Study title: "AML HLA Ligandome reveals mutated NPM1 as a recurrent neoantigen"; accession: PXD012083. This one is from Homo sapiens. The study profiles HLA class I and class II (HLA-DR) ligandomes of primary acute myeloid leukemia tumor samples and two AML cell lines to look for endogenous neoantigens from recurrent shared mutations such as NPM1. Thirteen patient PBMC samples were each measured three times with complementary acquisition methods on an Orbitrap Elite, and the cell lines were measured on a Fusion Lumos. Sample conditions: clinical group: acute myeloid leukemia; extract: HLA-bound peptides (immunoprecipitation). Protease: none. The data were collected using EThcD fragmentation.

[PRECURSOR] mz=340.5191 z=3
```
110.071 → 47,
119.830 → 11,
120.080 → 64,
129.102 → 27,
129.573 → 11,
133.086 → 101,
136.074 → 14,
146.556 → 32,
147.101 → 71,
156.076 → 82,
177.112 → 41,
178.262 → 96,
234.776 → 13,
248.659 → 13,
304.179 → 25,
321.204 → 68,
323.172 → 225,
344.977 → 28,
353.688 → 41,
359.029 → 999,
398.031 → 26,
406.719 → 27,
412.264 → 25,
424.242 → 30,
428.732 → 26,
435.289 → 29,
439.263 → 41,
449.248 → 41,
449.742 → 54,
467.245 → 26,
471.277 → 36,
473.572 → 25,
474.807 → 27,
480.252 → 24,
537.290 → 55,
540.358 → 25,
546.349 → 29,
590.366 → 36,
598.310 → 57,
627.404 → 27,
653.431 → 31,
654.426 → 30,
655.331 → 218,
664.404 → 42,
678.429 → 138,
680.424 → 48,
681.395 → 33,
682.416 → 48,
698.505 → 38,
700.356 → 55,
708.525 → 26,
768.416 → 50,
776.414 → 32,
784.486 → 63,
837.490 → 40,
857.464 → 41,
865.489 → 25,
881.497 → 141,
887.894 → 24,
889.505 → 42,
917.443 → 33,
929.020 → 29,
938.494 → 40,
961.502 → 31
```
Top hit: FRYNGLIH
Confidence: 0.99
PTMs: none | Elemental formula: C48H70N14O11 | Calculated mass: 1018.5348 Da | Share of listed intensity explained: 25% | Bond coverage: 7 of 7 | Protein: Large ribosomal subunit protein eL28 (RPL28, P46779) | Residues: 38-45 | Protein's organism: Homo sapiens | Residues whose order the peaks leave open: none
Interpreted peaks:
| m/z | ion |
|---|---|
| 110.071 | Imm-H |
| 120.080 | Imm-F |
| 136.074 | Imm-Y |
| 156.076 | y1 |
| 304.179 | b2 |
| 321.204 | c2 |
| 428.732 | z7++ |
| 439.263 | y4 |
| 467.245 | b3 |
| 537.290 | z5 |
| 598.310 | c4 |
| 655.331 | c5 |
| 700.356 | z6 |
| 768.416 | c6 |
| 857.464 | z7+H |
| 881.497 | c7 |